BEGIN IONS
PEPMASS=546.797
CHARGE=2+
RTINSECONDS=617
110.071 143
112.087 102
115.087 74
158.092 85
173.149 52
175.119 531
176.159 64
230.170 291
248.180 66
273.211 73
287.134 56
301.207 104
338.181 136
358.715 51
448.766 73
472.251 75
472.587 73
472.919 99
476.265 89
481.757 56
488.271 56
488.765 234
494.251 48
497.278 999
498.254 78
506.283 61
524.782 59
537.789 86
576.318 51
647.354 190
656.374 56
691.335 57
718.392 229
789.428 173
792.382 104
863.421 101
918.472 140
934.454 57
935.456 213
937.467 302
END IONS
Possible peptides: {"[+229.1629]-ATSSAAAER": "confident, 99%"}
PTMs: a TMT 6/10/11-plex tag on the N-terminus
Share of listed intensity explained: 41%
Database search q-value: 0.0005
Protein: Nuclear speckle splicing regulatory protein 1 (nsrp1, Q568R1)
Observed mass: 1091.579 Da
Residues whose order the peaks leave open: none
Annotated peaks:
- 112.09: imm R-NH3
- 158.09: y1-NH3
- 175.12: y1
- 230.17: tag ion
- 273.21: a1
- 287.13: y2-NH3
- 301.21: b1
- 537.79: prec-H2O(2+)
- 576.32: b4
- 647.35: b5
- 691.34: y7
- 718.39: b6
- 789.43: b7
- 792.38: y8
- 918.47: b8

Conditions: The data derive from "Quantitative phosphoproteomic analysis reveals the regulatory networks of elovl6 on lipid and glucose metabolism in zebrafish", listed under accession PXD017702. Sampled organism(s): Danio rerio. Proteolytic enzyme: trypsin. Instrument used: Q Exactive Plus. Fragmentation used: HCD.